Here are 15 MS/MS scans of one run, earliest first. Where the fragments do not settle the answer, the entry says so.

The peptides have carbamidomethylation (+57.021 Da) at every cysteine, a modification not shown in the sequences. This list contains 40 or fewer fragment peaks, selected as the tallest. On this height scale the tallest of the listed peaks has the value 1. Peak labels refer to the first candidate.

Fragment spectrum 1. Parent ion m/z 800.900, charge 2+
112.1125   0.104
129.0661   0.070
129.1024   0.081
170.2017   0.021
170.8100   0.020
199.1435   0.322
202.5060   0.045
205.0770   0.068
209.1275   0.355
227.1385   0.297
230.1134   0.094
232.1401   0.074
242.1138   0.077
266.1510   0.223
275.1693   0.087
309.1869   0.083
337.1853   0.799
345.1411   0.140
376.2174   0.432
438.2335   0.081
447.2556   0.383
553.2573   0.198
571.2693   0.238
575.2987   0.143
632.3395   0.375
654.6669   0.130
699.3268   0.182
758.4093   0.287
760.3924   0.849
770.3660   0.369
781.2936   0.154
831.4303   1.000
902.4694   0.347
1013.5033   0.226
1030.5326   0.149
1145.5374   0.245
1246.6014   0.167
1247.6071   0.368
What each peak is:
275.1693	y2
376.2174	y3
447.2556	y4
632.3395	y6
760.3924	y8
831.4303	y9
902.4694	y10
1030.5326	y11
1145.5374	y12
1246.6014	y13
227.1385	b2
571.2693	b5
699.3268	b6
770.3660	b7
129.1024	y1-H2O
1013.5033	y11-NH3
209.1275	b2-H2O
337.1853	b3-H2O
438.2335	b4-H2O
553.2573	b5-H2O
112.1125	a1
199.1435	a2
129.0661	AG internal
230.1134	QT internal
345.1411	QTD internal
Candidate peptides: {"(+26.02)-ISQTDQAAGAGQATQK": "probable, 90%"}
Matched intensity: 82%; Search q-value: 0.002; Measured neutral mass: 1599.785 Da

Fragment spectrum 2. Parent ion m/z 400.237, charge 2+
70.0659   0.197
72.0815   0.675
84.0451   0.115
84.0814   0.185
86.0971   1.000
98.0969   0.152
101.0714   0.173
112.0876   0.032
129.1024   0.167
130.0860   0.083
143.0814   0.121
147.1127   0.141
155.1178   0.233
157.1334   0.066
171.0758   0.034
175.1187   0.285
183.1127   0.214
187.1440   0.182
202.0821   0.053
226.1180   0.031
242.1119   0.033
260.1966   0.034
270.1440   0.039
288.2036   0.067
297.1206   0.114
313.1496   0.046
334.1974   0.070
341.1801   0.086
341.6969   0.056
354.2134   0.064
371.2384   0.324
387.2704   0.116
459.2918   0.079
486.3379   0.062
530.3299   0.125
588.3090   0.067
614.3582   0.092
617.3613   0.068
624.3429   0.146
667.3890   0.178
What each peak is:
147.1127	y1
260.1966	y2
459.2918	y4
530.3299	y5
617.3613	y6
183.1127	b2
270.1440	b3
341.1801	b4
129.1024	y1-H2O
130.0860	y1-NH3
98.0969	a1
155.1178	a2
143.0814	AA internal
72.0815	imm. V
84.0451	imm. Q-NH3
84.0814	imm. K-NH3
86.0971	imm. L/I
101.0714	imm. Q
Candidate peptides: {"(+26.02)-VGSAAQLK": "probable, 90%"}
Matched intensity: 61%; Measured neutral mass: 798.459 Da

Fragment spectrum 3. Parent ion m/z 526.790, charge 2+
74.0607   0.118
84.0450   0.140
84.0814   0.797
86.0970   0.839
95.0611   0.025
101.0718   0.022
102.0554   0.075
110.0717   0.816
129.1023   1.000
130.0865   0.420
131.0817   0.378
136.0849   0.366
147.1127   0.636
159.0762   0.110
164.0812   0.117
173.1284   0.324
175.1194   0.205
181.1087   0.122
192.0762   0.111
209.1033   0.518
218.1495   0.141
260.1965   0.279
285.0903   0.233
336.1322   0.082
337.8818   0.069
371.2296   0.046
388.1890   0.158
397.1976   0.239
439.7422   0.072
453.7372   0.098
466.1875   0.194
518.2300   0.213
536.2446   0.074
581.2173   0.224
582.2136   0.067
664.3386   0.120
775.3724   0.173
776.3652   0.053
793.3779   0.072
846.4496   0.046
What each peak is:
147.1127	y1
260.1965	y2
164.0812	b1
336.1322	b3
536.2446	b5
664.3386	b6
793.3779	b7
397.1976	b7^2+
453.7372	b8^2+
129.1023	y1-H2O
130.0865	y1-NH3
371.2296	y3-H2O
518.2300	b5-H2O
775.3724	b7-H2O
776.3652	b7-NH3
388.1890	b7-H2O^2+
136.0849	a1
84.0450	imm. E-H2O
84.0814	imm. K-NH3
86.0970	imm. L/I
102.0554	imm. E
110.0717	imm. H
Candidate peptides: {"(+26.02)-HGDSLKEIK": "probable, 90%"}
Matched intensity: 70%; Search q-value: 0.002; Measured neutral mass: 1051.565 Da

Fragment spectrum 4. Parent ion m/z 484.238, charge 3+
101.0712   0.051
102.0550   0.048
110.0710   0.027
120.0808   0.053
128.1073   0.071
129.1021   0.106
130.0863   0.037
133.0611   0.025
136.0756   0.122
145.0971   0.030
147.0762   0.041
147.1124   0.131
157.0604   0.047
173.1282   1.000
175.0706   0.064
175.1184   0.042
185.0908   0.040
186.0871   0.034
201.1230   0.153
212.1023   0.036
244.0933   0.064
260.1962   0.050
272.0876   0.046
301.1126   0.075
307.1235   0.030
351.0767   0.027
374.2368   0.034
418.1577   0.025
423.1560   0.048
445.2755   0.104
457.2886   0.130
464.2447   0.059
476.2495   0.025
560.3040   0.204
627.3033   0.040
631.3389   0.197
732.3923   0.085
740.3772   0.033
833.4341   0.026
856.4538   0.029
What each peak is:
147.1124	y1
260.1962	y2
374.2368	y3
445.2755	y4
560.3040	y5
631.3389	y6
732.3923	y7
833.4341	y8
201.1230	b2
129.1021	y1-H2O
130.0863	y1-NH3
173.1282	a2
147.0762	SS-CO internal
157.0604	SS-H2O internal
175.0706	SS internal
186.0871	AN internal
244.0933	DQ internal
301.1126	N(+0.98)AN internal
418.1577	SSDQ internal
101.0712	imm. Q
Candidate peptides: {"SISSDQTTAN(+0.98)ANIK": "confident, 98%"}
Matched intensity: 73%; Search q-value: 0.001; Measured neutral mass: 1449.692 Da

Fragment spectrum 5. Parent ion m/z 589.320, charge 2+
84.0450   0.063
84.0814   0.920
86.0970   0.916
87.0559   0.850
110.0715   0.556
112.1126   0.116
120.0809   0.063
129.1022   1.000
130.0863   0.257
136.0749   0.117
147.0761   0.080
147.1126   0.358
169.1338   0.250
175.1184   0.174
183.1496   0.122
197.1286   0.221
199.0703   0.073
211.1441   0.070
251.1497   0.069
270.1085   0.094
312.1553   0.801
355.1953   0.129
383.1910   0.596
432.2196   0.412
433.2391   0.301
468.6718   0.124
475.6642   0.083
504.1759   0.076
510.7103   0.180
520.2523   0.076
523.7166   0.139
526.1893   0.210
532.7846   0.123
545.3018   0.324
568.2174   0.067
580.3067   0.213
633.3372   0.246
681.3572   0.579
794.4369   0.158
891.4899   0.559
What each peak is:
147.1126	y1
432.2196	y5
545.3018	y6
197.1286	b2
312.1553	b3
383.1910	b4
633.3372	b6
129.1022	y1-H2O
130.0863	y1-NH3
112.1126	a1
169.1338	a2
355.1953	a4
580.3067	parent-H2O^2+
251.1497	LH internal
84.0814	imm. K-NH3
86.0970	imm. L/I
87.0559	imm. N
110.0715	imm. H
Candidate peptides: {"(+26.02)-IGDALHIGGGNK": "likely, 80%", "another sequence or form": "unlikely, 20%"}
Measured neutral mass: 1176.625 Da

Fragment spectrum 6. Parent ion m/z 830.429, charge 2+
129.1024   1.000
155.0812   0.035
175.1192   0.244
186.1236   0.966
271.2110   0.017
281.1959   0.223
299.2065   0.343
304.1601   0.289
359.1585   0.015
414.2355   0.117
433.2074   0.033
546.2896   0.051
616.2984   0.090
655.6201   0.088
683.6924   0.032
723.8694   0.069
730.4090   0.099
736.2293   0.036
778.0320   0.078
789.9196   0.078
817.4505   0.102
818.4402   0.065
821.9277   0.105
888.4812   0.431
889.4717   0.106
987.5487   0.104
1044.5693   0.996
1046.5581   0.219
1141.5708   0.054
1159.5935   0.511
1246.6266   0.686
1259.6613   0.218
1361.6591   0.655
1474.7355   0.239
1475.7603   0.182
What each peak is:
175.1192	y1
304.1601	y2
433.2074	y3
546.2896	y4
730.4090	y6
817.4505	y7
888.4812	y8
987.5487	y9
1044.5693	y10
1159.5935	y11
1246.6266	y12
1361.6591	y13
1474.7355	y14
186.1236	b2
299.2065	b3
414.2355	b4
616.2984	b6
281.1959	b3-H2O
271.2110	a3
821.9277	parent-NH3^2+
359.1585	SN(+0.98)GV internal
Candidate peptides: {"GKIDSN(+0.98)GVASALLEER": "confident, 99%"}
Matched intensity: 74%; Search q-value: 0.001; Measured neutral mass: 1658.843 Da

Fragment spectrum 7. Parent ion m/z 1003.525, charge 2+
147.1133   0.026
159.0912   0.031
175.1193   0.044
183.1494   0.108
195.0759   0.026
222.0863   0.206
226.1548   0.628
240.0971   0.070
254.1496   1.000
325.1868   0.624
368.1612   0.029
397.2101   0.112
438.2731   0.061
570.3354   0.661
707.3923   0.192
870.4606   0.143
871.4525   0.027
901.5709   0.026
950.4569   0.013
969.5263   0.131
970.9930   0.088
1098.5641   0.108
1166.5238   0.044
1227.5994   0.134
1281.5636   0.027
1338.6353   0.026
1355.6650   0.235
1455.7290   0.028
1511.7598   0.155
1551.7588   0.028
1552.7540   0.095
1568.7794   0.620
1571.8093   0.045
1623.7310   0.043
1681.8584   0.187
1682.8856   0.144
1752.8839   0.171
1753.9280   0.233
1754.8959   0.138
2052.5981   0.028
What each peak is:
175.1193	y1
570.3354	y5
707.3923	y6
870.4606	y7
969.5263	y8
1098.5641	y9
1227.5994	y10
1355.6650	y11
1511.7598	y13
1568.7794	y14
1681.8584	y15
1752.8839	y16
254.1496	b2
325.1868	b3
438.2731	b4
1338.6353	y11-NH3
1551.7588	y14-NH3
226.1548	a2
Candidate peptides: {"(+26.02)-NIAIGGVQEEVYHPNALR": "probable, 85%", "another sequence or form": "unlikely, 15%"}
Matched intensity: 76%; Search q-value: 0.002; Measured neutral mass: 2005.035 Da

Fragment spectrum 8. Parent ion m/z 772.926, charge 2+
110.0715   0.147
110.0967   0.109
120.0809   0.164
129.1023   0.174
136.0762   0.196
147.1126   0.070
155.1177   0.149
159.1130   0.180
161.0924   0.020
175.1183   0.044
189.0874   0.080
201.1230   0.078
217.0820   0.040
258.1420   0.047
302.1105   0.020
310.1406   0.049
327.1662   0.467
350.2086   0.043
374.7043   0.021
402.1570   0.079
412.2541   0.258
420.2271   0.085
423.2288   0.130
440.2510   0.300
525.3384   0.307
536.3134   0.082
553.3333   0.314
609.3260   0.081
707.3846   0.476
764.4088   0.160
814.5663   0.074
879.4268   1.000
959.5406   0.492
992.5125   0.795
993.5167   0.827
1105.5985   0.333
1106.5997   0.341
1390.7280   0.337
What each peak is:
175.1183	y1
707.3846	y6
879.4268	y8
992.5125	y9
1105.5985	y10
1390.7280	y13
155.1177	b1
327.1662	b3
440.2510	b4
553.3333	b5
310.1406	b3-NH3
536.3134	b5-NH3
412.2541	a4
525.3384	a5
764.4088	parent-NH3^2+
120.0809	imm. F
993.5167	y9 13C
1106.5997	y10 13C
Candidate peptides: {"(+26.02)-KGDLLLGDVAFQSR": "probable, 90%"}
Matched intensity: 75%; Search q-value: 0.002; Measured neutral mass: 1543.837 Da

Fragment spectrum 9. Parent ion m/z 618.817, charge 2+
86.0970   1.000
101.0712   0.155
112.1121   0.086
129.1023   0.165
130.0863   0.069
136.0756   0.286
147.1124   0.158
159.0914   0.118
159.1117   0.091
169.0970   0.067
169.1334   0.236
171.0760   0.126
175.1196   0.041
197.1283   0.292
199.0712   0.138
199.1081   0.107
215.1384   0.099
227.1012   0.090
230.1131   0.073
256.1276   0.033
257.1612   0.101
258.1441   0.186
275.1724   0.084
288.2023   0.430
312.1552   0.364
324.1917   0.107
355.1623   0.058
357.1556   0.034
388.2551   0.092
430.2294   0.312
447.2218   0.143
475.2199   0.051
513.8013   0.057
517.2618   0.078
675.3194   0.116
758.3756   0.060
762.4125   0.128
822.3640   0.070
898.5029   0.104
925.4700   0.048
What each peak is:
147.1124	y1
275.1724	y2
388.2551	y3
762.4125	y6
925.4700	y7
197.1283	b2
312.1552	b3
475.2199	b4
129.1023	y1-H2O
130.0863	y1-NH3
257.1612	y2-H2O
258.1441	y2-NH3
112.1121	a1
169.1334	a2
447.2218	a4
86.0970	imm. L/I
101.0712	imm. Q
136.0756	imm. Y
159.0914	imm. W
Candidate peptides: {"(+26.02)-LGDYSTWLQK": "probable, 90%"}
Matched intensity: 62%; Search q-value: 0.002; Measured neutral mass: 1235.619 Da

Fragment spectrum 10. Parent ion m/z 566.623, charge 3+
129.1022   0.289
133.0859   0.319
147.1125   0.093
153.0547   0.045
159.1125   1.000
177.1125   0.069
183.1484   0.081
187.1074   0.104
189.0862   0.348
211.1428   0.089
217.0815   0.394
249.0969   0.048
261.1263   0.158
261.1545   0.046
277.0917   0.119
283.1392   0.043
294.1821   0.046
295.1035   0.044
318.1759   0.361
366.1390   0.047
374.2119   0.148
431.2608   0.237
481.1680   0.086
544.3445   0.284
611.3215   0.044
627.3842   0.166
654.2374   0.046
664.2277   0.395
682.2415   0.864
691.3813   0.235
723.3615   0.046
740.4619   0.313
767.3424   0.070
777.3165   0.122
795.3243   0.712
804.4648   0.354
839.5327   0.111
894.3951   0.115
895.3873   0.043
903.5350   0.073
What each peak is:
147.1125	y1
261.1545	y2
318.1759	y3
431.2608	y4
544.3445	y5
691.3813	y6
804.4648	y7
903.5350	y8
295.1035	b2
366.1390	b3
481.1680	b4
682.2415	b6
795.3243	b7
894.3951	b8
129.1022	y1-H2O
627.3842	y6-CH4SO
740.4619	y7-CH4SO
839.5327	y8-CH4SO
277.0917	b2-H2O
664.2277	b6-H2O
777.3165	b7-H2O
261.1263	IM(+15.99) internal
374.2119	IM(+15.99)L internal
Candidate peptides: {"(+42.01)-DHADSNIVIM(+15.99)LIGNK": "probable, 90%"}
Matched intensity: 65%; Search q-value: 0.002; Measured neutral mass: 1696.847 Da

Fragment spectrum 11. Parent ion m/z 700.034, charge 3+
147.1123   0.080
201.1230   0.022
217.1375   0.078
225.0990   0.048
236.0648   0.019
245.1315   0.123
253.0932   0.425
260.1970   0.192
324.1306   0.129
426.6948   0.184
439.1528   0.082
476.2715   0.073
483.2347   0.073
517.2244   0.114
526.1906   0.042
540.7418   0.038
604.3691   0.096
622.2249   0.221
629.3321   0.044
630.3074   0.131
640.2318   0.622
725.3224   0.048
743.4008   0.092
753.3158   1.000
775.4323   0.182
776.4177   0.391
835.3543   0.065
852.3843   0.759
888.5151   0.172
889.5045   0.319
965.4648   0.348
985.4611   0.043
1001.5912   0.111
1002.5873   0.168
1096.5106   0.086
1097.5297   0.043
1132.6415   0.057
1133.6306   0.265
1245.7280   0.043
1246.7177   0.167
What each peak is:
147.1123	y1
260.1970	y2
476.2715	y4
604.3691	y5
776.4177	y7
889.5045	y8
1002.5873	y9
1133.6306	y10
1246.7177	y11
253.0932	b2
324.1306	b3
439.1528	b4
526.1906	b5
640.2318	b6
753.3158	b7
852.3843	b8
426.6948	b8^2+
965.4648	b9
483.2347	b9^2+
1096.5106	b10
622.2249	b6-H2O
835.3543	b8-NH3
225.0990	a2
725.3224	a7
217.1375	IM-CO internal
245.1315	IM internal
Candidate peptides: {"DHADSNIVIMLIGN(+0.98)KTDLK": "probable, 90%"}
Matched intensity: 85%; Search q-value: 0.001; Measured neutral mass: 2097.080 Da

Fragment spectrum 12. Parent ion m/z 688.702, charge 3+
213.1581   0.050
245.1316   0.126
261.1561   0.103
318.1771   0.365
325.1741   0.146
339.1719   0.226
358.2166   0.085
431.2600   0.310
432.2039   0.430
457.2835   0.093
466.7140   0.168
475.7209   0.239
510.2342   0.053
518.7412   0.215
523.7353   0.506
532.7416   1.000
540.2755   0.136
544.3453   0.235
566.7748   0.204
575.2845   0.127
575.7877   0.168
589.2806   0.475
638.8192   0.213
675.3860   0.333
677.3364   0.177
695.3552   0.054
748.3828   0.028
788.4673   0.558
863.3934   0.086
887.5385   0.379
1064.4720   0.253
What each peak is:
261.1561	y2
318.1771	y3
431.2600	y4
544.3453	y5
675.3860	y6
788.4673	y7
887.5385	y8
540.2755	b4
677.3364	b5
339.1719	b5^2+
748.3828	b6
863.3934	b7
432.2039	b7^2+
475.7209	b8^2+
1064.4720	b9
532.7416	b9^2+
589.2806	b10^2+
638.8192	b11^2+
695.3552	b12^2+
466.7140	b8-H2O^2+
523.7353	b9-H2O^2+
213.1581	IV internal
245.1316	IM internal
358.2166	IML internal
457.2835	IVIM internal
Candidate peptides: {"(+26.02)-ELRDHADSNIVIMLIGNK": "likely, 80%", "another sequence or form": "unlikely, 20%"}
Measured neutral mass: 2063.084 Da

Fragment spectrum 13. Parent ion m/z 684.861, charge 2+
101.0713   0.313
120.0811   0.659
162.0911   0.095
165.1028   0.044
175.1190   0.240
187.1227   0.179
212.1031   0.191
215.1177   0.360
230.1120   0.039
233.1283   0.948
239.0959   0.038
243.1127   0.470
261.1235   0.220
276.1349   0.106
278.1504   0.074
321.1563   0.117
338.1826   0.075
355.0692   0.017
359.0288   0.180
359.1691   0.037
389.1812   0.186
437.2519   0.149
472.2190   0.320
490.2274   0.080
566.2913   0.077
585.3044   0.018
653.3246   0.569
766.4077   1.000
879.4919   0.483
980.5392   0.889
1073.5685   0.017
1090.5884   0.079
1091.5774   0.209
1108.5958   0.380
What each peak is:
175.1190	y1
338.1826	y2
437.2519	y3
566.2913	y4
653.3246	y5
766.4077	y6
879.4919	y7
980.5392	y8
1108.5958	y9
261.1235	b2
389.1812	b3
490.2274	b4
321.1563	y2-NH3
1090.5884	y9-H2O
1091.5774	y9-NH3
243.1127	b2-H2O
472.2190	b4-H2O
585.3044	b5-H2O
233.1283	a2
212.1031	QT-H2O internal
230.1120	QT internal
276.1349	FQ internal
101.0713	imm. Q
120.0811	imm. F
Candidate peptides: {"(+42.01)-AFQTILSEVYR": "likely, 75%", "another sequence or form": "unlikely, 25%"}
Measured neutral mass: 1367.707 Da

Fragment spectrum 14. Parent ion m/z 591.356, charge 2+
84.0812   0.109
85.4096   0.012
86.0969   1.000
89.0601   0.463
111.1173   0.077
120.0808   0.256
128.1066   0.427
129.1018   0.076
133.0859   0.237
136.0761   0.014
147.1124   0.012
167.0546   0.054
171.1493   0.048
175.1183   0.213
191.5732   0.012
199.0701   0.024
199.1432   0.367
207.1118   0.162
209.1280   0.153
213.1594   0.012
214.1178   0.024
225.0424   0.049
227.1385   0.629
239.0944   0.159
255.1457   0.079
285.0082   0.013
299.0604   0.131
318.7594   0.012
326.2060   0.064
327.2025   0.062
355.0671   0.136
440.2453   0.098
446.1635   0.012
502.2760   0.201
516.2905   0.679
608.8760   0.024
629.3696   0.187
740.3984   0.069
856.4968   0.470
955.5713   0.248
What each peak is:
175.1183	y1
516.2905	y4
629.3696	y5
856.4968	y7
955.5713	y8
227.1385	b2
326.2060	b3
440.2453	b4
255.1457	y2-NH3
209.1280	b2-H2O
128.1066	a1
199.1432	a2
214.1178	VN internal
327.2025	VNL internal
86.0969	imm. L/I
120.0808	imm. F
Candidate peptides: {"(+42.01)-LAVNLIPFPR": "probable, 85%", "another sequence or form": "unlikely, 15%"}
Matched intensity: 70%; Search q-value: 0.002; Measured neutral mass: 1180.697 Da

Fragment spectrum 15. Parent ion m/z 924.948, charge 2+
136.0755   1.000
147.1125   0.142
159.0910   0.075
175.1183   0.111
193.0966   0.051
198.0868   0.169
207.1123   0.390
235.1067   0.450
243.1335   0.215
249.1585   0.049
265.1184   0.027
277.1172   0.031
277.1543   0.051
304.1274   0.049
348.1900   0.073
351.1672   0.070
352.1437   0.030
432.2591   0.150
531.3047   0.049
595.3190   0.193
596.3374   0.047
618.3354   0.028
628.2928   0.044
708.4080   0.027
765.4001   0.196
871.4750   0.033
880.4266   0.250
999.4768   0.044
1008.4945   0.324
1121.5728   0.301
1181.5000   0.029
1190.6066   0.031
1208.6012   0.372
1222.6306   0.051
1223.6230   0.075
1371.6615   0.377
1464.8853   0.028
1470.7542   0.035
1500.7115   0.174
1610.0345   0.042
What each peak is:
175.1183	y1
531.3047	y4
618.3354	y5
765.4001	y6
880.4266	y7
1008.4945	y8
1121.5728	y9
1208.6012	y10
1371.6615	y11
1500.7115	y12
235.1067	b2
348.1900	b3
207.1123	a2
243.1335	LE internal
249.1585	YL-CO internal
277.1543	YL internal
136.0755	imm. Y
159.0910	imm. W
Candidate peptides: {"AYLEYSLQDFSGWLR at M+1": "probable, 90%"}
Matched intensity: 76%; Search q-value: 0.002; Measured neutral mass: 1847.881 Da (M+1 peak)

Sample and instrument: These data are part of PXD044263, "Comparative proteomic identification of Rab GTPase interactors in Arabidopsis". Derived from Arabidopsis thaliana. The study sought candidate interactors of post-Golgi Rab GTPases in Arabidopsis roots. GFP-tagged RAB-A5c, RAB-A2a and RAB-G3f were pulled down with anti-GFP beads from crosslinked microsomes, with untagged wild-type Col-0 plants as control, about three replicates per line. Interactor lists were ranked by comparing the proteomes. Liquid-grown seedling roots treated with NAA; DTSSP crosslinking, microsome solubilisation in CHAPS, anti-GFP magnetic bead co-IP; short SDS-PAGE, in-gel trypsin digestion; C18 nanoLC 60 min gradient, Q Exactive HF, top-12 HCD. Recorded for this sample: strain: Col-0; material: roots; treatment: naphthyl acetic acid; dose: 5 µM; time: 3 days after treatment (17 days growth); medium: 0.3x Murashige and Skoog, 1% sucrose, liquid; extract: anti-GFP co-immunoprecipitation of crosslinked microsomes. Enzyme: trypsin.